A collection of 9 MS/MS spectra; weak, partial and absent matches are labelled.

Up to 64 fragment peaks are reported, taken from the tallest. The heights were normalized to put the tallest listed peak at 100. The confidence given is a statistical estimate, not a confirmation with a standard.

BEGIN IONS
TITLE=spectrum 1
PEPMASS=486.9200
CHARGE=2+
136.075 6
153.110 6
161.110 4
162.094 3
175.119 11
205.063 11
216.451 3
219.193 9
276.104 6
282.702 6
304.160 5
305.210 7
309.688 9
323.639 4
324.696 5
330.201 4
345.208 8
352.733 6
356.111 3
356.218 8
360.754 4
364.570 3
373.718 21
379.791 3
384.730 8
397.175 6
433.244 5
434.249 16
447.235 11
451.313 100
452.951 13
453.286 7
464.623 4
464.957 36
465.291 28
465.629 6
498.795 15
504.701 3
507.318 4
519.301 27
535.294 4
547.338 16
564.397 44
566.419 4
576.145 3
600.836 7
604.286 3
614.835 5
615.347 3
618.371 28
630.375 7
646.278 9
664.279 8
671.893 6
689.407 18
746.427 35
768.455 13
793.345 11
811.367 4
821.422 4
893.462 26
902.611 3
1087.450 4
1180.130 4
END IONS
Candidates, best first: no peptide assigned

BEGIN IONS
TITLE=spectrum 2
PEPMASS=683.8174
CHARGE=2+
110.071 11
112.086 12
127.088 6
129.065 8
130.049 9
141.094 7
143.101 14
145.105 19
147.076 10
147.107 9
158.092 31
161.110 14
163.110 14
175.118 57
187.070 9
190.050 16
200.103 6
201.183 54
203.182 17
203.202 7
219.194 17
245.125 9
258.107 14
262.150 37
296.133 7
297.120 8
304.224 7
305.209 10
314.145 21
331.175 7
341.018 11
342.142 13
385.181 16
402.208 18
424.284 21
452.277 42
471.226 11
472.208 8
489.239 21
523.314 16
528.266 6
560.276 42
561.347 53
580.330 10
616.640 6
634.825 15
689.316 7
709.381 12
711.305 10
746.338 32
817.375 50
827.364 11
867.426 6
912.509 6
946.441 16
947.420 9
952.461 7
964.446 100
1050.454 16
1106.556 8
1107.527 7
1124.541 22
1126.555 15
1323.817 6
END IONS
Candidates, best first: unidentified

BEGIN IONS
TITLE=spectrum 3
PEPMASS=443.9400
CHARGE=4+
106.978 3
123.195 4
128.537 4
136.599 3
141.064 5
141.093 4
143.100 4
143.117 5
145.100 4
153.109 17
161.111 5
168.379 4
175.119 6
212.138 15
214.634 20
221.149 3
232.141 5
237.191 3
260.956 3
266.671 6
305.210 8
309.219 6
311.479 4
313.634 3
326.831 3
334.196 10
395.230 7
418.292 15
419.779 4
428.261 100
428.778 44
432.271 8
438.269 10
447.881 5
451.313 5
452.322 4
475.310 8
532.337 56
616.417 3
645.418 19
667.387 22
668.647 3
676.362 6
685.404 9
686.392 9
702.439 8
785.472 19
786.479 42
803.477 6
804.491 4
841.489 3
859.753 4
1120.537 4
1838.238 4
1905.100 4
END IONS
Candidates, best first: not identified

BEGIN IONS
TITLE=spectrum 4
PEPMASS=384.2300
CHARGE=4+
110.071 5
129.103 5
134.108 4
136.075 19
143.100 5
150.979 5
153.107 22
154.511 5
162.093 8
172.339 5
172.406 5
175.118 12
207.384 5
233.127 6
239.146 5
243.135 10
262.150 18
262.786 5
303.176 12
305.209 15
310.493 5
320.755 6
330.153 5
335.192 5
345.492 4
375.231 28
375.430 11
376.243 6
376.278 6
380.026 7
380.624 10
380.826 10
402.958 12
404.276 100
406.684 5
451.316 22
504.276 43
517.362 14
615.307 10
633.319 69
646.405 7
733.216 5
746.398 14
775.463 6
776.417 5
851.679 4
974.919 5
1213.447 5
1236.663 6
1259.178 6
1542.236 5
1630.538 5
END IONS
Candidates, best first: no peptide assigned

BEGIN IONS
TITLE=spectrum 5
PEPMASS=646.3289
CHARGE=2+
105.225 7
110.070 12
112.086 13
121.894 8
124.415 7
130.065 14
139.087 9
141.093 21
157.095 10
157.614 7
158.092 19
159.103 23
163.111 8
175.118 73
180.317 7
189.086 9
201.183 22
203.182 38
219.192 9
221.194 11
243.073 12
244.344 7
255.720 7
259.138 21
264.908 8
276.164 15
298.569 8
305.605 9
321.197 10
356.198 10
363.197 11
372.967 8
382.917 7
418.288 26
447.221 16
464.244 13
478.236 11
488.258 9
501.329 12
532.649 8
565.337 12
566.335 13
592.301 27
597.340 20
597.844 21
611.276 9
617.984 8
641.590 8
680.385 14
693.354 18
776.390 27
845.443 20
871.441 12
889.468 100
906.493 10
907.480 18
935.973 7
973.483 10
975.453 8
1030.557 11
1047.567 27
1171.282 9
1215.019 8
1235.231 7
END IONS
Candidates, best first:
1. [iTRAQ8plex]-LT[Phospho]TGATSTR - probable
Calculated monoisotopic mass: 1290.6488 Da; Protein: Uncharacterized protein (PHATRDRAFT_48195, B7G6B0); Location: 96-104
Identified fragments: 175.118: y1; 276.164: y2; 363.197: y3; 464.244: y4; 592.301: y6; 693.354: y7; 158.092: y1-NH3; 259.138: y2-NH3; 447.221: y4-NH3; 776.390: y8-H3PO4; 501.329: b2-H3PO4; 597.340: p-H3PO4(2+); 112.086: imm(R-NH3); 597.844: p-H3PO4(2+) 13C

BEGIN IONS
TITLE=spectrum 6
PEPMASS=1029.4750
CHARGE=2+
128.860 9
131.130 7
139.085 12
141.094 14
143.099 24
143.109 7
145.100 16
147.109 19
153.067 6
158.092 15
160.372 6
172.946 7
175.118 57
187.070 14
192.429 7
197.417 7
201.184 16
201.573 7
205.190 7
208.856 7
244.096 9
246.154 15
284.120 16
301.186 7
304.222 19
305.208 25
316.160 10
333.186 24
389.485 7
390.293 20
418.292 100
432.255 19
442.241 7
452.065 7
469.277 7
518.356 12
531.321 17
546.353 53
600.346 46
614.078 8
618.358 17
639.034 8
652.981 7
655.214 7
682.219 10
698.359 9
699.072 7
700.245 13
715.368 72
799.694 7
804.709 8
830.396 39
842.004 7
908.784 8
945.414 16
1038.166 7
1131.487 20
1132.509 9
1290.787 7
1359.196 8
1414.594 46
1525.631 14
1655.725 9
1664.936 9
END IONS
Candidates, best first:
1. [iTRAQ8plex]-IQPGEGEDDDS[Phospho]VVSAR - probable
Calculated monoisotopic mass: 2056.9257 Da; Protein: Uncharacterized protein (PTTT1_LOCUS6271, A0A8J9X3D3); Location: 312-327
Identified fragments: 175.118: y1; 246.154: y2; 333.186: y3; 432.255: y4; 531.321: y5; 418.292: b1; 546.353: b2; 158.092: y1-NH3; 316.160: y3-NH3; 600.346: y6-H3PO4; 715.368: y7-H3PO4; 830.396: y8-H3PO4; 945.414: y9-H3PO4; 1131.487: y11-H3PO4; 1414.594: y14-H3PO4; 390.293: a1; 518.356: a2; 187.070: internal GE; 284.120: internal PGE; 305.208: tag ion

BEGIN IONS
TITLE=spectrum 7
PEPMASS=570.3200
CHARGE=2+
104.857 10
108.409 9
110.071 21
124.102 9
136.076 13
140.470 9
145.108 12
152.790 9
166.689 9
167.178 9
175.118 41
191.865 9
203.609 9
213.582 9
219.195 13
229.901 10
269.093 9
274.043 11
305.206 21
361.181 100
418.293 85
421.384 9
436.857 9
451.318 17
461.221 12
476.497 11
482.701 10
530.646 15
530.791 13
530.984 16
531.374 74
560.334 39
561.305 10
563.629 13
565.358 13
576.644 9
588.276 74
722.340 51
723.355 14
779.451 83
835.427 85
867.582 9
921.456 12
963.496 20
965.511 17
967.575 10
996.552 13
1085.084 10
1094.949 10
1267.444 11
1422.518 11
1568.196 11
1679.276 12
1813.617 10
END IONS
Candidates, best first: unidentified

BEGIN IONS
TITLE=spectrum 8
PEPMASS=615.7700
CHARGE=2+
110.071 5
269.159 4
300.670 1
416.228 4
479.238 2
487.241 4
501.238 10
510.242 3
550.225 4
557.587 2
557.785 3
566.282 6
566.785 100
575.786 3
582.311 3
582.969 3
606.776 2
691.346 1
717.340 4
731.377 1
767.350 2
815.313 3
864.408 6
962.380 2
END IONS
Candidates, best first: no reliable match

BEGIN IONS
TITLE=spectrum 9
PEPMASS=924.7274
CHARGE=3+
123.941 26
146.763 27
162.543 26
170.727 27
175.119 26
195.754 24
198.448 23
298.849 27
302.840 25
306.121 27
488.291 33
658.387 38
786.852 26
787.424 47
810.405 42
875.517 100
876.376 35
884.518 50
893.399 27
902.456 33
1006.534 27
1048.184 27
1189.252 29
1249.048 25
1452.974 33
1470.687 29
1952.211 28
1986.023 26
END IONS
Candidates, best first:
1. [iTRAQ8plex]-SSTTEM[Oxidation]T[Phospho]DDDGTTQDEAVEALR - outside chance
2. [iTRAQ8plex]-SSTTEM[Oxidation]TDDDGT[Phospho]TQDEAVEALR - outside chance
3. [iTRAQ8plex]-SSTTEM[Oxidation]TDDDGTT[Phospho]QDEAVEALR - outside chance
Identified fragments, assuming the first: 175.119: y1; 488.291: y4; 658.387: y6; 787.424: y7; 902.456: y8; 810.405: b5

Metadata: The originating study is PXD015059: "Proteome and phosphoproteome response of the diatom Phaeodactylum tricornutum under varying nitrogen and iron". Source species: Phaeodactylum tricornutum. The enzyme used for digestion was trypsin. Data acquired on LTQ Orbitrap Velos.